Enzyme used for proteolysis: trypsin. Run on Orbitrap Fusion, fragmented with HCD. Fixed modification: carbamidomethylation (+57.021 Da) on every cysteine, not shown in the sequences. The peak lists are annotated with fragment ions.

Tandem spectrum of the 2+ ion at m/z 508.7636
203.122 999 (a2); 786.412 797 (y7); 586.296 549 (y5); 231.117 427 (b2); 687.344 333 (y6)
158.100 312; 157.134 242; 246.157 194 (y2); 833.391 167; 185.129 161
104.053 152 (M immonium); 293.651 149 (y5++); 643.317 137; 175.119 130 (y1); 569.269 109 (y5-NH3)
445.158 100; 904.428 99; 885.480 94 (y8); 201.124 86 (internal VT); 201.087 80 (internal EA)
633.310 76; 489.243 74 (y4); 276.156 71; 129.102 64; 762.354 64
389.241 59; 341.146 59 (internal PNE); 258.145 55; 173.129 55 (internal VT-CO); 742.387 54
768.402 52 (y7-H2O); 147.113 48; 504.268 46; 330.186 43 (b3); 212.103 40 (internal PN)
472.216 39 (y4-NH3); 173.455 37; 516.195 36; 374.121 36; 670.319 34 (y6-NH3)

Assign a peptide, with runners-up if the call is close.
* MVVTPNEAR [0.99]
Probably co-isolated: LAAEEDIEK (2+), giving 147.113: y1 | 185.129: b2 | 276.156: y2 | 389.241: y3 | 504.268: y4 | 633.310: y5 | 762.354: y6 | 833.391: y7 | 904.428: y8